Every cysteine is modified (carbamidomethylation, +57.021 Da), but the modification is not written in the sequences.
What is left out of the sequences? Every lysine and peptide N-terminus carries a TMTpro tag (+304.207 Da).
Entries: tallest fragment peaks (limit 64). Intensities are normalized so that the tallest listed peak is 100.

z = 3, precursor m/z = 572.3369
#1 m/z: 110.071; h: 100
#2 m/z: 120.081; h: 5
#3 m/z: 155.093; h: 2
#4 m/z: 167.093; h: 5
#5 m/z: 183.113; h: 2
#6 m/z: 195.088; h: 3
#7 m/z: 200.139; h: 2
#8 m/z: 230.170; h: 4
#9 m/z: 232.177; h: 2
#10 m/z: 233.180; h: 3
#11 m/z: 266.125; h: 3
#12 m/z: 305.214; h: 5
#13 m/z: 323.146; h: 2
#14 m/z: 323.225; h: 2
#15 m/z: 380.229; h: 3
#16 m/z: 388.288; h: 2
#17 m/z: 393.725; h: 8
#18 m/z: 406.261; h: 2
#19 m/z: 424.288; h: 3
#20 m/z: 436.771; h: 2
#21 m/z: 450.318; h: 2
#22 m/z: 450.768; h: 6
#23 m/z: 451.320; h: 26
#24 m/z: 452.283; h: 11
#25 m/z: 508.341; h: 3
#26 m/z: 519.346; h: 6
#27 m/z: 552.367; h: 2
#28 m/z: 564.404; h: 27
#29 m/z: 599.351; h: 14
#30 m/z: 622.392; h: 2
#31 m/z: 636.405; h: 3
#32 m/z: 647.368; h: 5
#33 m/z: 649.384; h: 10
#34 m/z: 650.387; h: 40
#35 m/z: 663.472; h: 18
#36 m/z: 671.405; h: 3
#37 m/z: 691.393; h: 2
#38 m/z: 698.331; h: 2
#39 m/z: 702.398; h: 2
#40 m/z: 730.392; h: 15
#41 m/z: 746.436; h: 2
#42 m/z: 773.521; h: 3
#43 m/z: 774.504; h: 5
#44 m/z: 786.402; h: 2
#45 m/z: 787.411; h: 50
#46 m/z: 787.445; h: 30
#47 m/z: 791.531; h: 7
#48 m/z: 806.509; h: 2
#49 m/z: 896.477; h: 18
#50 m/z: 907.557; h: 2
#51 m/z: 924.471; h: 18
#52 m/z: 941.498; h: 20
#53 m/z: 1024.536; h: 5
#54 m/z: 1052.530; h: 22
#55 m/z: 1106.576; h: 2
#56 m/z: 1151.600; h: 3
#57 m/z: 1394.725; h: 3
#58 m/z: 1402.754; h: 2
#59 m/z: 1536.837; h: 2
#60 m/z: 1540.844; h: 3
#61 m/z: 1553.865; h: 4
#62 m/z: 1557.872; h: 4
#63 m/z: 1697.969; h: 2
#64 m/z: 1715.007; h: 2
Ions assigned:
m/z 451.320: y1 +K
m/z 564.404: y2 +L
m/z 663.472: y3 +V
m/z 791.531: y4 +Q
m/z 452.283: b1 +F
m/z 599.351: b2 +F
m/z 730.392: b3 +M
m/z 787.411: b4 +G
m/z 924.471: b5 +H
m/z 1052.530: b6 +Q
m/z 1151.600: b7 +V
m/z 773.521: y4-H2O
m/z 774.504: y4-NH3
m/z 424.288: a1
m/z 702.398: a3
m/z 896.477: a5
m/z 1024.536: a6
m/z 167.093: int. GH-CO
m/z 195.088: int. GH
m/z 266.125: int. HQ
m/z 323.146: int. GHQ
m/z 110.071: immonium H
m/z 120.081: immonium F
m/z 305.214: tag ion
Candidate: FFMGHQVLK
Probability correct: 99%
Chemical formula: C69[13C]14H129N15[15N]4O17S
Calculated monoisotopic mass: 1713.9886 Da
Error: +0.2 ppm
Explained intensity: 65%
Bonds covered: 8 of 8
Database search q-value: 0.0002
Residues whose order the peaks leave open: none

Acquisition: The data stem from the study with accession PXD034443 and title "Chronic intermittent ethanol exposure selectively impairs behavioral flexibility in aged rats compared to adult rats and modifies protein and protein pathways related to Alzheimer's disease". The sample was sourced from Rattus norvegicus. Conditions of this sample: material: hippocampus; time: aged (70 weeks old at start); tmt mix: ethanol gavage and water gavage rats; fraction: 1. The digest was prepared with trypsin. MS used: Q Exactive HF.